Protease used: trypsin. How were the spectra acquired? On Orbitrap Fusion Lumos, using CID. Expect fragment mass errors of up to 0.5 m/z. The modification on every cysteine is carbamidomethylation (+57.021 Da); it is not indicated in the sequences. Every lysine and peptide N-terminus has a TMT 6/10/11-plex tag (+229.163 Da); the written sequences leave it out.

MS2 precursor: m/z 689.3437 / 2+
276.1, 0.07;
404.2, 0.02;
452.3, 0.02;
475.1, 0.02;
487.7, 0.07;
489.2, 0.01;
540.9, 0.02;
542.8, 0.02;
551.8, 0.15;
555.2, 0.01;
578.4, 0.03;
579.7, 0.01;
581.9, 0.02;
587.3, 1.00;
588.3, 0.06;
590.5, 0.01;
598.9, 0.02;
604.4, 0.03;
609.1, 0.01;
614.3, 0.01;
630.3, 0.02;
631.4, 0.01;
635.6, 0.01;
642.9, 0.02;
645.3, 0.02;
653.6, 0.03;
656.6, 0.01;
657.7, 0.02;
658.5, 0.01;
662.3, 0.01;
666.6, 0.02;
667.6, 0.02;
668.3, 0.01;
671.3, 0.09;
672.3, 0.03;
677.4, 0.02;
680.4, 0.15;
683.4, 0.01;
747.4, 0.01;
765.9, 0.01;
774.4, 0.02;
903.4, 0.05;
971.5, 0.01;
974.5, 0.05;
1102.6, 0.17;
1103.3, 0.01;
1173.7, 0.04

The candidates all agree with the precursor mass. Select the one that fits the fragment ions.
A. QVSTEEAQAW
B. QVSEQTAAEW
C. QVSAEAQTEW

A, i.e. QVSTEEAQAW.

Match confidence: very high
Assigned peaks:
| m/z | ion |
|---|---|
| 276.1 | y2 |
| 404.2 | y3 |
| 604.4 | y5 |
| 645.3 | b4 |
| 774.4 | b5 |
| 974.5 | b7 |
| 1102.6 | b8 |
| 1173.7 | b9 |
| 587.3 | y5-NH3 or b9²⁺ |
| 680.4 | parent-H2O²⁺ |